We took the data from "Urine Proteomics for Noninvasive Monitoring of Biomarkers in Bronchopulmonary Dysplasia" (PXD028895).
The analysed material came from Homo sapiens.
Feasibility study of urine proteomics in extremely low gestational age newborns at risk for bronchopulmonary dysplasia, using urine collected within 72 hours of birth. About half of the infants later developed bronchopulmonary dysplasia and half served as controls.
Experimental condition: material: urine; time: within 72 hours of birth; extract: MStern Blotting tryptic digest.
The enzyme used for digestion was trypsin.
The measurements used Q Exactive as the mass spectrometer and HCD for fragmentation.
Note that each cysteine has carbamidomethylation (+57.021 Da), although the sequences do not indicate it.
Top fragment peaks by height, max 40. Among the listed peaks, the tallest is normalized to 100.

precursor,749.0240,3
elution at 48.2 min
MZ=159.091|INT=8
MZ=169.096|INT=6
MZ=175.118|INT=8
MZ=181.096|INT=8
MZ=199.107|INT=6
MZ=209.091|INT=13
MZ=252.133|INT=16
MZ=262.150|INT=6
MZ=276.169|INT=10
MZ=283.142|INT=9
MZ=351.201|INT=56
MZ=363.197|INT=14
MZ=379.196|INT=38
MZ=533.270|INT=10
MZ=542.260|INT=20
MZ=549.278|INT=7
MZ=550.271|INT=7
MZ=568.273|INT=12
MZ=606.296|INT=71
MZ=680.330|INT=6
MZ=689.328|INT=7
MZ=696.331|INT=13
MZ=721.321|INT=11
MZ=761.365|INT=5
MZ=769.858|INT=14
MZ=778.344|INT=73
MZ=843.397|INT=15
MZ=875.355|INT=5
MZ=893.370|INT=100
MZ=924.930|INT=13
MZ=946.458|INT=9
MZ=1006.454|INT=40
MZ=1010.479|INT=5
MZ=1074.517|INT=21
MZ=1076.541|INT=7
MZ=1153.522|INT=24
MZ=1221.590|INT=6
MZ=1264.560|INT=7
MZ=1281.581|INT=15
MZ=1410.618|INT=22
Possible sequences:
* EPAVYFKEQFLDGDGWTSR - confident
Share of listed intensity explained: 82%
Protein match: Calreticulin (CALR, P27797)
Species: Homo sapiens
Specificity: one end was not made by the enzyme
Order not fixed by the main ion series: E1-V4
Assignments: 159.09 (imm. W), 169.10 (internal-PA), 175.12 (y1), 199.11 (a2), 209.09 (b2-18), 262.15 (y2), 276.17 (internal-FK), 363.20 (y3), 379.20 (b4-18), 533.27 (internal-FKEQ), 542.26 (b5-18), 549.28 (y4), 568.27 (internal-YFKE), 606.30 (y5), 689.33 (b6-18), 721.32 (y6), 769.86 (y13^2), 778.34 (y7), 843.40 (y14^2), 875.36 (y8-18), 893.37 (y8), 924.93 (y15^2), 946.46 (b8-18), 1006.45 (y9), 1074.52 (b9-18), 1153.52 (y10), 1221.59 (b10-18), 1264.56 (y11-17), 1281.58 (y11), 1410.62 (y12)